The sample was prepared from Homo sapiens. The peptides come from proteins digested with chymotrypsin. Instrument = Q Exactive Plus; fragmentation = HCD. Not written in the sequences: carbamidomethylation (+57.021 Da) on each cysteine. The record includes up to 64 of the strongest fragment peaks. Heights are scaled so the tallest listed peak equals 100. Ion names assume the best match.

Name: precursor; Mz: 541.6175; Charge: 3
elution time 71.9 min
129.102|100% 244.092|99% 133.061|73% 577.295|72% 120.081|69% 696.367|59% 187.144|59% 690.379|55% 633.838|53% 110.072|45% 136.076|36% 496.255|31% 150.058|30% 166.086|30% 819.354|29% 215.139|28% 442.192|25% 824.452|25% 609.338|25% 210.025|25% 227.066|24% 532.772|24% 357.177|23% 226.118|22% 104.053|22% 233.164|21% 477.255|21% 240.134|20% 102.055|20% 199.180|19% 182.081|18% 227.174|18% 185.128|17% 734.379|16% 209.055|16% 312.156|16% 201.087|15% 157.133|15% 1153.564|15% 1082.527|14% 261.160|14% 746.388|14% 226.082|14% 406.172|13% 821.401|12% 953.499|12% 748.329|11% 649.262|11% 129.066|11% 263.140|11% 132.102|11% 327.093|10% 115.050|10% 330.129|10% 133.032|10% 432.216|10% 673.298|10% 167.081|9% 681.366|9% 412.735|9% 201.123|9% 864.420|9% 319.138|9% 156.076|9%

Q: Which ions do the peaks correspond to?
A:
182.081 → y1
496.255 → y4
609.338 → y5
696.367 → y6
824.452 → y7
412.735 → y7++
953.499 → y8
477.255 → y8++
577.295 → y10++
633.838 → y11++
690.379 → y12++
244.092 → b2
357.177 → b3
532.772 → y9-H2O++
681.366 → y12-H2O++
226.082 → b2-H2O
227.066 → b2-NH3
330.129 → int. AEE
102.055 → imm E
136.076 → imm Y

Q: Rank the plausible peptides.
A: DQLLAEEKSISARY [99%]

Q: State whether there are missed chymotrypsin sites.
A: Uncut after L3 and L4; total 2.

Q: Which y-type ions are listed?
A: y1, y4, y5, y6, y7, y8, y10, y11 and y12.

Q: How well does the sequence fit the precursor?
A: Calculation gives m/z 541.6177, hence an error of -0.3 ppm.

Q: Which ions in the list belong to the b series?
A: b2 and b3.